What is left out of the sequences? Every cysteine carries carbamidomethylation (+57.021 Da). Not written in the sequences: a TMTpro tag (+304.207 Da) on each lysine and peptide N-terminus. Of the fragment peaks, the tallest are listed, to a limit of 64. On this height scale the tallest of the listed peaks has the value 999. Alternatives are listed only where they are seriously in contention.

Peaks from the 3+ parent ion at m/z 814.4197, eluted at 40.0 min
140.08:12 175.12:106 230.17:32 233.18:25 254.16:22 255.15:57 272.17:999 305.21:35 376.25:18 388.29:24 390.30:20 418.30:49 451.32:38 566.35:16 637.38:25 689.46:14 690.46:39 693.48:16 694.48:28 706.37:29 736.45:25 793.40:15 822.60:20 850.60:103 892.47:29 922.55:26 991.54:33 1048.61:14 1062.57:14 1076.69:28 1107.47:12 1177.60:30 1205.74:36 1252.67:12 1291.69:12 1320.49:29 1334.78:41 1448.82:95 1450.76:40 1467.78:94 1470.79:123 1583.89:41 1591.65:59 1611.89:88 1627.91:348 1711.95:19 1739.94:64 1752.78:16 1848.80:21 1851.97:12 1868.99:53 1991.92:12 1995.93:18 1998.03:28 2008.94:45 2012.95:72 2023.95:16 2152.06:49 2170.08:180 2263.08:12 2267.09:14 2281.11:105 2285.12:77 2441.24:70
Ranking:
1) LKPEEENYQEEGDPR (0.99)
Modified residues: only the fixed ones
Formula: C93[13C]14H167N23[15N]4O37
Share of listed intensity explained: 60%
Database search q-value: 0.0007
Source protein: Serine/threonine-protein kinase TAO1 (Taok1, O88664)
Position in protein: 399-413
Neutral mass: 2440.237 Da
Order not shown by the fragments: P3-E4, G12-D13
Peaks accounted for: 175.12 (y1), 254.16 (y2-18), 255.15 (y2-17), 272.17 (y2), 305.21 (whole tag), 390.30 (a1), 418.30 (b1), 822.60 (a2), 850.60 (b2), 1076.69 (b4), 1107.47 (y9), 1205.74 (b5), 1334.78 (b6), 1448.82 (b7), 1583.89 (a8), 1591.65 (y13), 1611.89 (b8), 1711.95 (a9), 1739.94 (b9), 1851.97 (b10-17), 1868.99 (b10), 1998.03 (b11), 2023.95 (y14), 2152.06 (b13-18), 2170.08 (b13), 2441.24 (parent)

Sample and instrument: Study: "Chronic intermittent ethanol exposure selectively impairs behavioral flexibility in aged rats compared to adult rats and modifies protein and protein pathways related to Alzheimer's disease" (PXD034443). organism=Rattus norvegicus. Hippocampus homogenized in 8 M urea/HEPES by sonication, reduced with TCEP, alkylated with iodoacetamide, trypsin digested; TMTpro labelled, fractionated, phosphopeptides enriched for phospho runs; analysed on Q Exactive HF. Sample conditions: material: hippocampus; time: aged (70 weeks old at start); tmt mix: ethanol gavage and water gavage rats; fraction: 19. Peptides were generated by digestion with trypsin. The instrument was Q Exactive HF.